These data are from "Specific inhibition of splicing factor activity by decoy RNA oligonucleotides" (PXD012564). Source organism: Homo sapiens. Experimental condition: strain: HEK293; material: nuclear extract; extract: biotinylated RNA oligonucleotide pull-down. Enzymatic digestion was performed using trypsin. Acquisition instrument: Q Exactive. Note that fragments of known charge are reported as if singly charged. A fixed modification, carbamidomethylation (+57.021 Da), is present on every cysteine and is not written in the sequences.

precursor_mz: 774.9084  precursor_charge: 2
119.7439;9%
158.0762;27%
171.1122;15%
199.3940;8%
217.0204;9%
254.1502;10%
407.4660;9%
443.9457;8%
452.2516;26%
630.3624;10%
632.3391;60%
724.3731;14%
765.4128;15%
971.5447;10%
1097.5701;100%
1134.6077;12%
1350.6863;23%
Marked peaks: y5+ (630.3624), y10+ (1097.5701), y13+ +PGV (1350.6863), y14++ +P (724.3731), b5+ (452.2516), a2+ (171.1122), internal PGV (254.1502)
Possible identities: {"TPPGVPAPSDPLLCK": "90%"}
Modified residues: only the fixed ones
Chemical formula: C69H113N17O21S
Matched intensity: 54%
Organism: Homo sapiens
Neutral mass: 1547.802 Da
Stretches of unproven order: P3-V5, P6-D10, P11-K15